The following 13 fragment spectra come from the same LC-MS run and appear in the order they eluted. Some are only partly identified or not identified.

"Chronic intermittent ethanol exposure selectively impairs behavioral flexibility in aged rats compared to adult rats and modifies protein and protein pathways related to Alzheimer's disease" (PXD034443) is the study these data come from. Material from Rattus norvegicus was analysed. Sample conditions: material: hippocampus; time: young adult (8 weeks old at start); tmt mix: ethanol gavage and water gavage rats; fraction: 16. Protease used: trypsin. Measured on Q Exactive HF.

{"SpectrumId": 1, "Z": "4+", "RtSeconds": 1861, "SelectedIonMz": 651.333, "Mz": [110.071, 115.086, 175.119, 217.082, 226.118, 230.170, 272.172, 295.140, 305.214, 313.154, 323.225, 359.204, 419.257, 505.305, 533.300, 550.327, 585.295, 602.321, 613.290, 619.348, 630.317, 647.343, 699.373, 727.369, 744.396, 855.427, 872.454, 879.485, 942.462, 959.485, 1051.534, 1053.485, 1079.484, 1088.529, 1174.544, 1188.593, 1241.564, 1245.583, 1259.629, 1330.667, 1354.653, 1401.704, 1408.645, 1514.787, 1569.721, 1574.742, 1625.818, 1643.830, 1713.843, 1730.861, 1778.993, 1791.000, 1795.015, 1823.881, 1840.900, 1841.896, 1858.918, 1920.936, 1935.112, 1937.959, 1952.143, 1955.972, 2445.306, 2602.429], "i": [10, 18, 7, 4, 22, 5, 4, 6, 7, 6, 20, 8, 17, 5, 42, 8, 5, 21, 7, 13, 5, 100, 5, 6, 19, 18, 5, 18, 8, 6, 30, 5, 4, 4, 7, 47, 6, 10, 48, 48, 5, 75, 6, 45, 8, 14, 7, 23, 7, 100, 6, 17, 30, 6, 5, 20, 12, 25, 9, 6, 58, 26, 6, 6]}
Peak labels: no ion series assigned
Leading candidate: unassigned

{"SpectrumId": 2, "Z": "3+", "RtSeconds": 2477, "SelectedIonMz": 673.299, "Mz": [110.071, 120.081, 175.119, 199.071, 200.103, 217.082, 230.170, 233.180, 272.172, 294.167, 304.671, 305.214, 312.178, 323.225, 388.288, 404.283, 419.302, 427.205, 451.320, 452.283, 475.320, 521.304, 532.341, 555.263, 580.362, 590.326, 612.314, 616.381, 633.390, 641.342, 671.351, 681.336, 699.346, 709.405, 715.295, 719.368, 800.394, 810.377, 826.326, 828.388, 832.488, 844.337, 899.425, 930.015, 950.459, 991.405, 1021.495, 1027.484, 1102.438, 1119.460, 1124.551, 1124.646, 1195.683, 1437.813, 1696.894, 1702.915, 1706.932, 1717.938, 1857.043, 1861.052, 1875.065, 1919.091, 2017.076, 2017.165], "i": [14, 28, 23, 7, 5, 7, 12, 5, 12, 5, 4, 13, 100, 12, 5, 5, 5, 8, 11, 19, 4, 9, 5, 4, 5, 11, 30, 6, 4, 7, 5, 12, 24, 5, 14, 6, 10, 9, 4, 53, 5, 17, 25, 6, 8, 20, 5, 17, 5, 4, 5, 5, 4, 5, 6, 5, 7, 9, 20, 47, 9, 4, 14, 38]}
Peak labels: 175.119 (y1 +R), 312.178 (y2 +H), 427.205 (y3 +N[Deamidated]), 555.263 (y4 +Q), 715.295 (y5 +C[Carbamidomethyl]), 844.337 (y6 +E), 991.405 (y7 +F), 1119.460 (y8 +Q), 452.283 (b1 +[TMTpro]-F), 612.314 (b2 +C[Carbamidomethyl]), 699.346 (b3 +S), 828.388 (b4 +E), 899.425 (b5 +A), 1027.484 (b6 +Q), 294.167 (y2-H2O), 826.326 (y6-H2O), 1102.438 (y8-NH3), 681.336 (b3-H2O), 810.377 (b4-H2O), 671.351 (a3), 800.394 (a4), 199.071 (internal SE-H2O), 200.103 (internal AQ), 217.082 (internal SE), 110.071 (immonium H), 120.081 (immonium F), 305.214 (whole tag)
Leading candidate: [TMTpro]-FC[Carbamidomethyl]SEAQFEC[Carbamidomethyl]QN[Deamidated]HR (99%)
Chemical formula: C78[13C]7H125N23[15N]2O28S2
Calculated mass: 2016.8743 Da
Share of listed intensity explained: 59%

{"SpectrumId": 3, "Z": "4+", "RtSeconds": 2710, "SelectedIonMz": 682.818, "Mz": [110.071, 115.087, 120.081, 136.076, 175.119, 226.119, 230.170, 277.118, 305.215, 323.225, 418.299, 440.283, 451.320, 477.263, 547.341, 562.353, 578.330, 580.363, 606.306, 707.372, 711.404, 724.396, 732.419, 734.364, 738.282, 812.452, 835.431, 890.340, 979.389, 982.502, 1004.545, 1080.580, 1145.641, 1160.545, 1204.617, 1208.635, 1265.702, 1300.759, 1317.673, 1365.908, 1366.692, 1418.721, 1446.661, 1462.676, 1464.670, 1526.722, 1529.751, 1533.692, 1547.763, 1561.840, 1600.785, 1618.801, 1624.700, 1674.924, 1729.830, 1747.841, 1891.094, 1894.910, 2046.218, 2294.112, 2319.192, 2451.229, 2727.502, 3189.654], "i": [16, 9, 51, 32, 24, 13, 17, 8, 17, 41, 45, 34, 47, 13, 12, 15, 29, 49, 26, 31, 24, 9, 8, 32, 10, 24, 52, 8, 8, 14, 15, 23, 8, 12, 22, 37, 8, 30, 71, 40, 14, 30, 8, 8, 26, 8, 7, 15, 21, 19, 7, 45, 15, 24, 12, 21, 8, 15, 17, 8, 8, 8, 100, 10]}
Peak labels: 451.320 (y1 +K[TMTpro]), 580.363 (y2 +E), 711.404 (y3 +M), 812.452 (y4 +T), 1464.670 (b10), 1624.700 (b11 +C[Carbamidomethyl]), 562.353 (y2-H2O), 1366.692 (b10-H3PO4), 1446.661 (b10-H2O), 1526.722 (b11-H3PO4), 136.076 (immonium Y), 305.215 (whole tag)
Leading candidate: [TMTpro]-TTRS[Phospho]PDTSAYC[Carbamidomethyl]YETMEK[TMTpro] (45%); else [TMTpro]-TTRSPDTS[Phospho]AYC[Carbamidomethyl]YETMEK[TMTpro] (20%); else [TMTpro]-TT[Phospho]RSPDTSAYC[Carbamidomethyl]YETMEK[TMTpro] (10%); else [TMTpro]-TTRSPDT[Phospho]SAYC[Carbamidomethyl]YETMEK[TMTpro] (10%); else something unlisted (15%)

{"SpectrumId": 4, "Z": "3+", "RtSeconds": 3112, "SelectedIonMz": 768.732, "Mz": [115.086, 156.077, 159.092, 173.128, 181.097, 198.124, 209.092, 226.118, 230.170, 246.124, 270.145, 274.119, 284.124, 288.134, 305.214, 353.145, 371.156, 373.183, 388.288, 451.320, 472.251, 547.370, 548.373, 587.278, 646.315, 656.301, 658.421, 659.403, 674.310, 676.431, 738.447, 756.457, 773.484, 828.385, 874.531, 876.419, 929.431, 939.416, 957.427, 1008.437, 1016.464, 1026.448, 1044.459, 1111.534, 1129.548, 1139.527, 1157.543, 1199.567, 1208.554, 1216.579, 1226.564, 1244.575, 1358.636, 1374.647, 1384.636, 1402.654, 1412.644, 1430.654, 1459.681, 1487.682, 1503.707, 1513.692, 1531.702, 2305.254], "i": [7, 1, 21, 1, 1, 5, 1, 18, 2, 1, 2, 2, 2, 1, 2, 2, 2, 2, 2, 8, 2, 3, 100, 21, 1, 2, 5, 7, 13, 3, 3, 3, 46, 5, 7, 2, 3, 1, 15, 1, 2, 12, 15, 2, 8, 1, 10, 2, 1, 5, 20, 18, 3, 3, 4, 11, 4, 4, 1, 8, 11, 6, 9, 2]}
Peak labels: 451.320 (y1 +K[TMTpro]), 548.373 (y2 +P), 676.431 (y3 +Q), 773.484 (y4 +P), 874.531 (y5 +T), 373.183 (b3 +RSE), 472.251 (b4 +V), 587.278 (b5 +D), 674.310 (b6 +S), 828.385 (b8 +PG), 957.427 (b9 +E), 1044.459 (b10 +S), 1157.543 (b11 +L), 1244.575 (b12 +S), 1430.654 (b13 +W), 1531.702 (b14 +T), 658.421 (y3-H2O), 659.403 (y3-NH3), 756.457 (y4-NH3), 656.301 (b6-H2O), 939.416 (b9-H2O), 1026.448 (b10-H2O), 1139.527 (b11-H2O), 1226.564 (b12-H2O), 1412.644 (b13-H2O), 1513.692 (b14-H2O), 646.315 (a6), 929.431 (a9), 1016.464 (a10), 1129.548 (a11), 1216.579 (a12), 1402.654 (a13), 1503.707 (a14), 198.124 (internal PQ-CO), 226.118 (internal PQ), 246.124 (internal SW-CO), 274.119 (internal SW), 284.124 (internal PGE), 288.134 (internal WT), 371.156 (internal SPGE), 159.092 (immonium W), 305.214 (whole tag)
Leading candidate: RSEVDSPGESLSWTPQPK[TMTpro] (99%)
Chemical formula: C94[13C]7H159N25[15N]2O34
Calculated mass: 2303.1718 Da
Share of listed intensity explained: 89%

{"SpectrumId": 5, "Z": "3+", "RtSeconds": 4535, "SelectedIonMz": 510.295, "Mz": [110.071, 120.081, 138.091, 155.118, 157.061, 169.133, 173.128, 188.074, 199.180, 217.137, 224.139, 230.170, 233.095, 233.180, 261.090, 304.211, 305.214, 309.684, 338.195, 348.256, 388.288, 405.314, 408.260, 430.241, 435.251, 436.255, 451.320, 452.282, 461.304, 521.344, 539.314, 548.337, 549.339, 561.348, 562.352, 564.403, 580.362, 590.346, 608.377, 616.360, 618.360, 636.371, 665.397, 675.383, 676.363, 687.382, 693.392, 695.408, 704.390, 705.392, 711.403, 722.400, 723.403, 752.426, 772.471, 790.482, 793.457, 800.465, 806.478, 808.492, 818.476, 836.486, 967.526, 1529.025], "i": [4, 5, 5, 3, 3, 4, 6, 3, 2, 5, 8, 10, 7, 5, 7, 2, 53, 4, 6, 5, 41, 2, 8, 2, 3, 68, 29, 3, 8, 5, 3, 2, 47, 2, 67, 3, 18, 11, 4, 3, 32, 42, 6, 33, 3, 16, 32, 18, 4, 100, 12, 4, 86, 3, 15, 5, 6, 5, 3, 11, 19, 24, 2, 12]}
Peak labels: 451.320 (y1 +K[TMTpro]), 562.352 (y2 +E[Dehydrated]), 693.392 (y3 +M), 806.478 (y4 +I), 436.255 (b1 +[TMTpro]-M), 549.339 (b2 +L), 636.371 (b3 +S), 723.403 (b4 +S), 836.486 (b5 +I), 967.526 (b6 +M), 675.383 (y3-H2O), 676.363 (y3-NH3), 338.195 (y3-H2O^2), 618.360 (b3-H2O), 705.392 (b4-H2O), 818.476 (b5-H2O), 408.260 (a1), 521.344 (a2), 608.377 (a3), 695.408 (a4), 808.492 (a5), 305.214 (whole tag)
Leading candidate: [TMTpro]-MLSSIME[Dehydrated]K[TMTpro] (85%); else something unlisted (15%)
Chemical formula: C55[13C]14H119N11[15N]4O18S2
Calculated mass: 1527.8650 Da
Share of listed intensity explained: 71%

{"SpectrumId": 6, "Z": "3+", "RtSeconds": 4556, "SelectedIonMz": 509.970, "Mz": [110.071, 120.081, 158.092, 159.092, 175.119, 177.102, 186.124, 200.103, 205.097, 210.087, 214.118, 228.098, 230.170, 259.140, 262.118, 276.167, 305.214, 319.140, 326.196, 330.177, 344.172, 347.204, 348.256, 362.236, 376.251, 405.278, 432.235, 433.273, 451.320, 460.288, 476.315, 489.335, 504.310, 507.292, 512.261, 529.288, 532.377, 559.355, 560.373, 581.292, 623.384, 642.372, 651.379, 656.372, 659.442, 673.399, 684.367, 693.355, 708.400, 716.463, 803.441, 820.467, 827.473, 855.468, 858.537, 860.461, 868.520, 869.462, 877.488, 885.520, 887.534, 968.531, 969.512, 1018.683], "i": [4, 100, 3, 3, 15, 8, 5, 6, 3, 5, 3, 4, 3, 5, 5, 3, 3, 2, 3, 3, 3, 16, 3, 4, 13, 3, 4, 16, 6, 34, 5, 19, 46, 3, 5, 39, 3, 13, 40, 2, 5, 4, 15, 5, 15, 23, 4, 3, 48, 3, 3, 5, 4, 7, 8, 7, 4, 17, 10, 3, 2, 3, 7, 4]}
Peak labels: 175.119 (y1 +R), 432.235 (y3 +AW), 529.288 (y4 +P), 642.372 (y5 +I), 869.462 (y8 +GT[Dehydrated]S), 968.531 (y9 +V), 376.251 (b1 +[TMTpro]-A), 489.335 (b2 +L), 560.373 (b3 +A), 659.442 (b4 +V), 716.463 (b5 +G), 158.092 (y1-NH3), 344.172 (y2-NH3), 512.261 (y4-NH3), 868.520 (b7-H2O), 348.256 (a1), 532.377 (a3), 210.087 (internal GT[Dehydrated]S-H2O), 228.098 (internal GT[Dehydrated]S), 159.092 (immonium W), 305.214 (whole tag)
Leading candidate: [TMTpro]-ALAVGT[Dehydrated]SIPAWR (50%); else [TMTpro]-ALAVGTS[Dehydrated]IPAWR (35%)

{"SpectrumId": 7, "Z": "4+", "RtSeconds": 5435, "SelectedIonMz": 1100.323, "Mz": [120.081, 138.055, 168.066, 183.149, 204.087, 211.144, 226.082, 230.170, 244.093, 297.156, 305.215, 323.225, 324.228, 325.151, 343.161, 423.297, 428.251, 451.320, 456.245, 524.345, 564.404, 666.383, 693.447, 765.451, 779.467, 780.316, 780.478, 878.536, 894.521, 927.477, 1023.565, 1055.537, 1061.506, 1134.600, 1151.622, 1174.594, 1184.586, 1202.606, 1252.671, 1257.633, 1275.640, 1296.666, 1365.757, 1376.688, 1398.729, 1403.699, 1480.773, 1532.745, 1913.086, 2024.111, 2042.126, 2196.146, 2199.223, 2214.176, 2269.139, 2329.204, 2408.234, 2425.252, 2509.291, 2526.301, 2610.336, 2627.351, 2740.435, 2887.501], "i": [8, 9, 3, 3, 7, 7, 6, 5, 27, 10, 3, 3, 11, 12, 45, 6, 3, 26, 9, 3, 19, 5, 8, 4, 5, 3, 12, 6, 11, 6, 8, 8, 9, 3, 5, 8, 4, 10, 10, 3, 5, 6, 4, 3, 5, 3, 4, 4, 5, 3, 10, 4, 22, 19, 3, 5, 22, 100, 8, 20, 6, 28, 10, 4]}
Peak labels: 451.320 (y1 +K[TMTpro]), 564.404 (y2 +L), 693.447 (y3 +E), 780.478 (y4 +S), 894.521 (y5 +N), 1023.565 (y6 +E), 1151.622 (y7 +Q), 1252.671 (y8 +T), 1365.757 (y9 +I), 1480.773 (y10 +D), 1913.086 (y11 +K[TMTpro]), 2042.126 (y12 +E), 2214.176 (y14 +GD), 2329.204 (y15 +D), 244.093 (b2 +EN), 343.161 (b3 +V), 456.245 (b4 +I), 666.383 (b6 +PL), 779.467 (b7 +L), 878.536 (b8 +V), 1134.600 (y7-NH3), 2024.111 (y12-H2O), 2196.146 (y14-H2O), 2408.234 (y16-H2O), 2509.291 (y17-H2O), 2610.336 (y18-H2O), 226.082 (b2-H2O), 325.151 (b3-H2O), 428.251 (a4), 183.149 (internal IP-CO), 211.144 (internal IP), 324.228 (internal IPL), 423.297 (internal VIPL), 524.345 (internal PLLVT), 120.081 (immonium F), 305.215 (whole tag)
Leading candidate: ENVIPLLVTSNSDQFLTTPDGDEK[TMTpro]DITQENSELK[TMTpro] (99%)
Chemical formula: C178[13C]14H311N43[15N]4O69
Calculated mass: 4397.2623 Da
Share of listed intensity explained: 53%

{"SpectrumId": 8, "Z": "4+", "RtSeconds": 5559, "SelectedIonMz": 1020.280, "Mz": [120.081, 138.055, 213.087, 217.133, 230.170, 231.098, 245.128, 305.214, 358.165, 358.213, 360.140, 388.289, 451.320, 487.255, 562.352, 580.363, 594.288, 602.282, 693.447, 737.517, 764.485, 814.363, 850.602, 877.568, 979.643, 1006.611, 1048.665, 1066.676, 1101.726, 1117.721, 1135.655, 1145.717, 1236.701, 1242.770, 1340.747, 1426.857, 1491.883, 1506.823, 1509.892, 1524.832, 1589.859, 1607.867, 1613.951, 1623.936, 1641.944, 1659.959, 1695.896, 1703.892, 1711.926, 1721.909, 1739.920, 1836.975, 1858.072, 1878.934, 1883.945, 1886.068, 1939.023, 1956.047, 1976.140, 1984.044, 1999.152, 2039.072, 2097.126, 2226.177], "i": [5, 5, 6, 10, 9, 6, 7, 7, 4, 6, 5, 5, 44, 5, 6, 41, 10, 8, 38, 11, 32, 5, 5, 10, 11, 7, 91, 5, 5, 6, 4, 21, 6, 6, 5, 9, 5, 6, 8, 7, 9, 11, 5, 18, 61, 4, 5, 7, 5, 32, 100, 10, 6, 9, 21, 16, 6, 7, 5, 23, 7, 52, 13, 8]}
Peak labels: 451.320 (y1 +K[TMTpro]), 580.363 (y2 +E), 693.447 (y3 +L), 764.485 (y4 +A), 877.568 (y5 +L), 1006.611 (y6 +E), 1135.655 (y7 +E), 1236.701 (y8 +T), 737.517 (b1 +[TMTpro]-K[TMTpro]), 850.602 (b2 +L), 979.643 (b3 +E), 1340.747 (b6 +S[Phospho]PP), 1524.832 (b8 +PS), 1739.920 (b10 +TN), 1836.975 (b11 +P), 1984.044 (b12 +F), 2097.126 (b13 +L), 2226.177 (b14 +E), 562.352 (y2-H2O), 1048.665 (b4-H3PO4), 1145.717 (b5-H3PO4), 1242.770 (b6-H3PO4), 1426.857 (b8-H3PO4), 1506.823 (b8-H2O), 1607.867 (b9-H2O), 1641.944 (b10-H3PO4), 1721.909 (b10-H2O), 1886.068 (b12-H3PO4), 1999.152 (b13-H3PO4), 1711.926 (a10), 1956.047 (a12), 213.087 (internal ET-H2O), 217.133 (internal PF-CO), 231.098 (internal ET), 245.128 (internal PF), 358.213 (internal PFL), 360.140 (internal ETE), 487.255 (internal PFLE), 594.288 (internal PPPSTN), 602.282 (internal PFLED), 120.081 (immonium F), 305.214 (whole tag)
Leading candidate: [TMTpro]-K[TMTpro]LES[Phospho]PPPSTNPFLEDETAAETEELALEK[TMTpro] (80%); else [TMTpro]-K[TMTpro]LESPPPS[Phospho]TNPFLEDETAAETEELALEK[TMTpro] (5%); else something unlisted (15%)

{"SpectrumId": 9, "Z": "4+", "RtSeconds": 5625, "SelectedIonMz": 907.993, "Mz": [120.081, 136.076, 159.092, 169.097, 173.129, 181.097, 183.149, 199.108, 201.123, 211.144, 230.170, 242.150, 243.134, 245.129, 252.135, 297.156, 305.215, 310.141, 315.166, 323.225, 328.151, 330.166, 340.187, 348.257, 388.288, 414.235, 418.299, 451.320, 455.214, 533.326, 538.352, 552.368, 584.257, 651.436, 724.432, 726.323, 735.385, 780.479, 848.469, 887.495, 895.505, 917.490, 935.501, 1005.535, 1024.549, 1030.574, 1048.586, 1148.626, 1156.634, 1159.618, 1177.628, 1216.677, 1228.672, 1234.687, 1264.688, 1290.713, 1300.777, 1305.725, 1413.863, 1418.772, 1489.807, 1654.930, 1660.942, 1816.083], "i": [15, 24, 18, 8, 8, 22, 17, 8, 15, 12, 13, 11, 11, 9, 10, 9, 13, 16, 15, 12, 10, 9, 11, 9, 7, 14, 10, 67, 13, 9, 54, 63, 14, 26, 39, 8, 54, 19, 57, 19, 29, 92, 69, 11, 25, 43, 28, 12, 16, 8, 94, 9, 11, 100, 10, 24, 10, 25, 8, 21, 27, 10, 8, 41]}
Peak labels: 451.320 (y1 +K[TMTpro]), 538.352 (y2 +S), 724.432 (y3 +W), 887.495 (y4 +Y), 1156.634 (y7 +PTA), 201.123 (b2 +VT), 315.166 (b3 +N), 414.235 (b4 +V), 297.156 (b3-H2O), 173.129 (a2), 310.141 (internal PTE-H2O), 328.151 (internal PTE), 120.081 (immonium F), 136.076 (immonium Y), 159.092 (immonium W), 305.215 (whole tag)
Leading candidate: VTNVVQQLPAVHQVFQPFLPTEPTAYWSK[TMTpro] (90%)
Chemical formula: C165[13C]7H259N39[15N]2O45
Calculated mass: 3627.9414 Da
Share of listed intensity explained: 23%

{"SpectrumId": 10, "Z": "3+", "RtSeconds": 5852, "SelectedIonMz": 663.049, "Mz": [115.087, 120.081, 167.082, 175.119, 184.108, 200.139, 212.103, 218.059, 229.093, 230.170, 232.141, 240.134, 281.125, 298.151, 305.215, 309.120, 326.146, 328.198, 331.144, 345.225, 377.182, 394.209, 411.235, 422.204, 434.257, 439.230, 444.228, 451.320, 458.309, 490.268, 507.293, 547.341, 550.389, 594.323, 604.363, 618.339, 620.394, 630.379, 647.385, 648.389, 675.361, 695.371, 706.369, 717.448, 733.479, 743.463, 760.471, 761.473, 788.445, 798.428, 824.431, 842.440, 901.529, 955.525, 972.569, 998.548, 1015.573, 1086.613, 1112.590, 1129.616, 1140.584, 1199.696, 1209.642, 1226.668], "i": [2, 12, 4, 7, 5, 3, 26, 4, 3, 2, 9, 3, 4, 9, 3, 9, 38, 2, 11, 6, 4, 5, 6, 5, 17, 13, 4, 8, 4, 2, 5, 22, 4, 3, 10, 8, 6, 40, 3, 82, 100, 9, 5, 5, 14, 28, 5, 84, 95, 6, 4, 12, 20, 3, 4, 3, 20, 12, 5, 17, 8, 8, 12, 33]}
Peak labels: 175.119 (y1 +R), 232.141 (y2 +G), 345.225 (y3 +I), 458.309 (y4 +I), 618.339 (y5 +C[Carbamidomethyl]), 675.361 (y6 +G), 788.445 (y7 +I), 901.529 (y8 +L), 1015.573 (y9 +N), 1129.616 (y10 +N), 1226.668 (y11 +P), 434.257 (b1 +[TMTpro]-E), 547.341 (b2 +L), 648.389 (b3 +T), 761.473 (b4 +I), 972.569 (b6 +PN), 1086.613 (b7 +N), 1199.696 (b8 +L), 328.198 (y3-NH3), 998.548 (y9-NH3), 1112.590 (y10-NH3), 1209.642 (y11-NH3), 630.379 (b3-H2O), 743.463 (b4-H2O), 620.394 (a3), 733.479 (a4), 184.108 (internal PN-CO), 212.103 (internal PN), 218.059 (internal GC[Carbamidomethyl]), 229.093 (internal NN), 326.146 (internal PNN), 331.144 (internal IGC[Carbamidomethyl]), 439.230 (internal IPNN), 444.228 (internal LIGC[Carbamidomethyl]), 305.215 (whole tag)
Leading candidate: [TMTpro]-ELTIPNNLIGC[Carbamidomethyl]IIGR (99%)
Chemical formula: C81[13C]7H152N22[15N]2O25S
Calculated mass: 1986.1257 Da
Share of listed intensity explained: 82%

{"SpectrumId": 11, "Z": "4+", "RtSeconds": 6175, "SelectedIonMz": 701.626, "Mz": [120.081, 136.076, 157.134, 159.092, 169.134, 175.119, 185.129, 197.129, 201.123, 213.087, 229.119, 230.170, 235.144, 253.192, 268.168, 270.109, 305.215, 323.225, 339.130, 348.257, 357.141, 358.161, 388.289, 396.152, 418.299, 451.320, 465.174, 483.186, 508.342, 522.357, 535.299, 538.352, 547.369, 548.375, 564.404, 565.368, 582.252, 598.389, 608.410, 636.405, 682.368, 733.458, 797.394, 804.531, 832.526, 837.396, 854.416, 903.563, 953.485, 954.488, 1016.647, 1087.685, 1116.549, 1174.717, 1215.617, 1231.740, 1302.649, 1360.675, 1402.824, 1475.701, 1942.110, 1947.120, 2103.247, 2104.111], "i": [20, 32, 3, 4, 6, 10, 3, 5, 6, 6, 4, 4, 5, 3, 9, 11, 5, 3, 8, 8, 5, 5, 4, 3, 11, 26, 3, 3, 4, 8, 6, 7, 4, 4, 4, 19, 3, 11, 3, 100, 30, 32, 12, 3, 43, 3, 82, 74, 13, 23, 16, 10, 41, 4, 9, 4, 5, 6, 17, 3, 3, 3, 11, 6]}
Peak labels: 175.119 (y1 +R), 535.299 (y4 +NFV), 682.368 (y5 +F), 797.394 (y6 +D), 854.416 (y7 +G), 953.485 (y8 +V), 1116.549 (y9 +Y), 1215.617 (y10 +V), 1302.649 (y11 +S), 418.299 (b1 +[TMTpro]-L), 565.368 (b2 +F), 636.405 (b3 +A), 733.458 (b4 +P), 832.526 (b5 +V), 903.563 (b6 +A), 1016.647 (b7 +L), 1087.685 (b8 +A), 1174.717 (b9 +S), 1231.740 (b10 +G), 837.396 (y7-NH3), 608.410 (a3), 804.531 (a5), 157.134 (internal AL-CO), 169.134 (internal PV-CO), 185.129 (internal AL), 197.129 (internal PV), 213.087 (internal PD), 268.168 (internal APV), 270.109 (internal GPD), 357.141 (internal SGPD), 120.081 (immonium F), 136.076 (immonium Y), 305.215 (whole tag), 954.488 (y8+i)
Leading candidate: [TMTpro]-LFAPVALASGPDGSVYVGDFNFVR isolated at M+1 (99%)
Chemical formula: C125[13C]7H197N29[15N]2O36
Calculated mass: 2801.4713 Da
Share of listed intensity explained: 78%

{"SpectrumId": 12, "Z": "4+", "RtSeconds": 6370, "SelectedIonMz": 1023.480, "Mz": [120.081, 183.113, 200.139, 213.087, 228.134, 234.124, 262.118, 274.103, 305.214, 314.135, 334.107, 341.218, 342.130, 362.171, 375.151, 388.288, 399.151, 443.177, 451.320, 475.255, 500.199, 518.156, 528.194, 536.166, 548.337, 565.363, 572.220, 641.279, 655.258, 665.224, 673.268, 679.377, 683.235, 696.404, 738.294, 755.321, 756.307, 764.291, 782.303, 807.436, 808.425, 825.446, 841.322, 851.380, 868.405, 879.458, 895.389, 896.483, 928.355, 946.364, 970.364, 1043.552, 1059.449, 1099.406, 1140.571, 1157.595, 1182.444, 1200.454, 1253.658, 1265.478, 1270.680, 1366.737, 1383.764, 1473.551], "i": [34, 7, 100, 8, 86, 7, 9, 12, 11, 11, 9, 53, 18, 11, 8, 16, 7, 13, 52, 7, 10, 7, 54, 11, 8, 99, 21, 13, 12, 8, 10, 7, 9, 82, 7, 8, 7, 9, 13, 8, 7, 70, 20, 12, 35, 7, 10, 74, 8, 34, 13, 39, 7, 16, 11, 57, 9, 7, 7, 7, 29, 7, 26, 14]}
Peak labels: 451.320 (y1 +K[TMTpro]), 565.363 (y2 +N), 696.404 (y3 +M), 825.446 (y4 +E), 896.483 (y5 +A), 1043.552 (y6 +F), 1157.595 (y7 +N), 1270.680 (y8 +L), 1383.764 (y9 +L), 228.134 (b2 +NI), 341.218 (b3 +L), 868.405 (b8), 548.337 (y2-NH3), 679.377 (y3-NH3), 807.436 (y4-H2O), 808.425 (y4-NH3), 879.458 (y5-NH3), 1140.571 (y7-NH3), 1253.658 (y8-NH3), 1366.737 (y9-NH3), 851.380 (b8-NH3), 200.139 (a2), 213.087 (internal PD), 234.124 (internal NF-CO), 262.118 (internal NF), 274.103 (internal TGD), 314.135 (internal PTD), 334.107 (internal DSM), 342.130 (internal PDE), 362.171 (internal DFV), 375.151 (internal TTGD), 399.151 (internal PDEG), 443.177 (internal EPTD), 475.255 (internal DFVL), 528.194 (internal PDEGE), 572.220 (internal PTDEE), 673.268 (internal PTDEET), 120.081 (immonium F), 305.214 (whole tag)
Leading candidate: NILPDEGEPTDEETTGDISDSMDFVLLNFAEMNK[TMTpro] (90%)
Chemical formula: C169[13C]7H273N39[15N]2O66S2
Calculated mass: 4089.8883 Da
Share of listed intensity explained: 80%

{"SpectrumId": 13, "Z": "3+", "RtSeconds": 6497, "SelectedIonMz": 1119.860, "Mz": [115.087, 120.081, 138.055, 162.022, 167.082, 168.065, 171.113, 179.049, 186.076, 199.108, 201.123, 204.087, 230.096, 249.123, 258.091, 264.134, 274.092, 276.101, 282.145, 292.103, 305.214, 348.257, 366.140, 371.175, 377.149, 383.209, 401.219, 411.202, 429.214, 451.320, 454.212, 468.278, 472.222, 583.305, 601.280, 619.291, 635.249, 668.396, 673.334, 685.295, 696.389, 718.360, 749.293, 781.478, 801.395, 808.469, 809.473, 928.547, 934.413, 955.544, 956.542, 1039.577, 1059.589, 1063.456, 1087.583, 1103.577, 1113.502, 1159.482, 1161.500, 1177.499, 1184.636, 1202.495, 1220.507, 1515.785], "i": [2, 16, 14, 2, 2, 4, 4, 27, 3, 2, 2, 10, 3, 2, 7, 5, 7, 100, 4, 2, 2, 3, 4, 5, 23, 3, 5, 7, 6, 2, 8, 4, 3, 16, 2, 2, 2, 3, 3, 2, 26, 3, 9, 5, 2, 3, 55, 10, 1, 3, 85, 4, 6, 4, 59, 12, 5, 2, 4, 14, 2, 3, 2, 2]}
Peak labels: 179.049 (y1 +C[Carbamidomethyl]), 276.101 (y2 +P), 377.149 (y3 +T), 468.278 (b1 +[TMTpro]-Y), 583.305 (b2 +D), 696.389 (b3 +L), 809.473 (b4 +L), 956.542 (b5 +F), 1087.583 (b6 +M), 1184.636 (b7 +P), 1515.785 (b10 +PSF), 258.091 (y2-H2O), 668.396 (a3), 781.478 (a4), 928.547 (a5), 1059.589 (a6), 171.113 (internal TP-CO), 199.108 (internal TP), 201.123 (internal VT), 249.123 (internal TF), 264.134 (internal PPS-H2O), 282.145 (internal PPS), 371.175 (internal PC[Carbamidomethyl]L), 429.214 (internal PPSF), 472.222 (internal PC[Carbamidomethyl]LT), 619.291 (internal PC[Carbamidomethyl]LTF), 635.249 (internal PFGGM[Oxidation]E), 673.334 (internal PPSFPF), 718.360 (internal PC[Carbamidomethyl]LTFV), 120.081 (immonium F), 305.214 (whole tag)
Leading candidate: [TMTpro]-YDLLFMPPSFPFGGM[Oxidation]ENPC[Carbamidomethyl]LTFVTPC[Carbamidomethyl] (75%); else [TMTpro]-YDLLFMPPSFPFGGMENP[Oxidation]C[Carbamidomethyl]LTFVTPC[Carbamidomethyl] (5%); else [TMTpro]-YDLLFMPPSFP[Oxidation]FGGMENPC[Carbamidomethyl]LTFVTPC[Carbamidomethyl] (5%)